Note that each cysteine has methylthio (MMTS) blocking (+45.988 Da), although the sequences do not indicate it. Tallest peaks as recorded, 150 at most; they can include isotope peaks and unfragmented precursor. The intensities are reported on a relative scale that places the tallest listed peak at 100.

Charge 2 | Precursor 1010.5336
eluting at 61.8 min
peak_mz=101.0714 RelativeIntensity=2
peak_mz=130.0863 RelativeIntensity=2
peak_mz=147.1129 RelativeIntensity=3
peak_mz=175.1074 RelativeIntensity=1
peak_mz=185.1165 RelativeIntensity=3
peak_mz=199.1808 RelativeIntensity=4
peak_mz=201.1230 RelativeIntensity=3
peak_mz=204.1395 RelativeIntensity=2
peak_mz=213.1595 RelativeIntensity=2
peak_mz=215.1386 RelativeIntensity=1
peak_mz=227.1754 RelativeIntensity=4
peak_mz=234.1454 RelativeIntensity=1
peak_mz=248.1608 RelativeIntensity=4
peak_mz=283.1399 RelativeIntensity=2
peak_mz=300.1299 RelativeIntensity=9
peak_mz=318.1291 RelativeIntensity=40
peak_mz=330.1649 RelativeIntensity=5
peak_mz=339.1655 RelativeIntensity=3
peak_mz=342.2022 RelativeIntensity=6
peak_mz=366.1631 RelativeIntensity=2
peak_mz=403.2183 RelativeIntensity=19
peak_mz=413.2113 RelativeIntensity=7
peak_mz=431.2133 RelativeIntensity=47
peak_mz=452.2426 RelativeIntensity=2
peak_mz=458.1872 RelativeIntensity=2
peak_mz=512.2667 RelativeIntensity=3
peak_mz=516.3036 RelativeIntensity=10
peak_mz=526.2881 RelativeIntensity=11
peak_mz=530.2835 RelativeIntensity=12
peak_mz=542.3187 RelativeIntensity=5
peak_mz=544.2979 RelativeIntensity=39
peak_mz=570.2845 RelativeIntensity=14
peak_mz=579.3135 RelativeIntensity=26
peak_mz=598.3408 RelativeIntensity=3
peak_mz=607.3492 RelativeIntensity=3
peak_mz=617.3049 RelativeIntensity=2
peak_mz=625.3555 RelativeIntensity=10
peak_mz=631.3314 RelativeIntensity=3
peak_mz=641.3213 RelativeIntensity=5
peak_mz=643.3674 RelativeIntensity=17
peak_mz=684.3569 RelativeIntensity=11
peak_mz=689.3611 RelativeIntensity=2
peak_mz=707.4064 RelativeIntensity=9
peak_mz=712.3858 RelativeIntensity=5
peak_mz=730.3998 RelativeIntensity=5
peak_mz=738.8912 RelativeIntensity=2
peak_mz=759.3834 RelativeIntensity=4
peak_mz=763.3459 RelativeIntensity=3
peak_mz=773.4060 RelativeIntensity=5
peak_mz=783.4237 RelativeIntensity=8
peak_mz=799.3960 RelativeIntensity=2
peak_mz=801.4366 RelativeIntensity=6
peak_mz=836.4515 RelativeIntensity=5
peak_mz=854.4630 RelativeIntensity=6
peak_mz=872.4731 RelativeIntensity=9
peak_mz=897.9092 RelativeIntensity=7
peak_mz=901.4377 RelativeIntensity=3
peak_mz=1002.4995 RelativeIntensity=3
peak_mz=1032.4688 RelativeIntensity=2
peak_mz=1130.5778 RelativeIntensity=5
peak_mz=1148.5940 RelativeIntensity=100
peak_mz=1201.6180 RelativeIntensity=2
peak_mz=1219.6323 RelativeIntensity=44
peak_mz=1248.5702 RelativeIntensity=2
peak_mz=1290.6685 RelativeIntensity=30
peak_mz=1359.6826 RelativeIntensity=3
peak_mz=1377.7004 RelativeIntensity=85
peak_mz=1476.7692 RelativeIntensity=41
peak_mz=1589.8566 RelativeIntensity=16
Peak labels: y10 = 1148.5940, y13 = 1377.7004, b4 = 431.2133, y11 = 1219.6323, y14 = 1476.7692, b3 = 318.1291, b5 = 544.2979, y12 = 1290.6685, y5 = 579.3135, a4 = 403.2183, b6 = 643.3674, y15 = 1589.8566, internal-PSQEK = 570.2845, b5-18 = 526.2881, a5 = 516.3036, b6-18 = 625.3555, b9 = 872.4731, y6 = 707.4064, b8-18 = 783.4237, b9-18 = 854.4630, b8 = 801.4366, internal-DLL = 342.2022, y7 = 836.4515, b7-18 = 712.3858, b7 = 730.3998, y10-18 = 1130.5778, internal-TDL = 330.1649, internal-LL = 227.1754, internal-LL-28 = 199.1808, y2 = 248.1608, y13-18 = 1359.6826, y1 = 147.1129, y11-18 = 1201.6180, y13^2 = 689.3611, y14^2 = 738.8912, imm. Q = 101.0714, internal-LV = 213.1595, y1-17 = 130.0863, a2 = 175.1074
Peptide call: TTDLLVSAAPSQEKPSFTK
Chance of being right: 0.50
Other candidates: TTDILVSAAPSQEKPSFTK (confidence 0.50)
These differ only by I and L, which have the same mass.

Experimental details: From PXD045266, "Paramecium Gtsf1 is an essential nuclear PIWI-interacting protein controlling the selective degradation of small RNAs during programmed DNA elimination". The biological source of the sample is Paramecium triaurelia. Conditions of this sample: strain: 51; material: whole cells; time: about 1.5 h before onset of autogamy; extract: anti-FLAG immunoprecipitation. Proteolysis: trypsin. Mass spectrometer: LTQ Orbitrap Elite.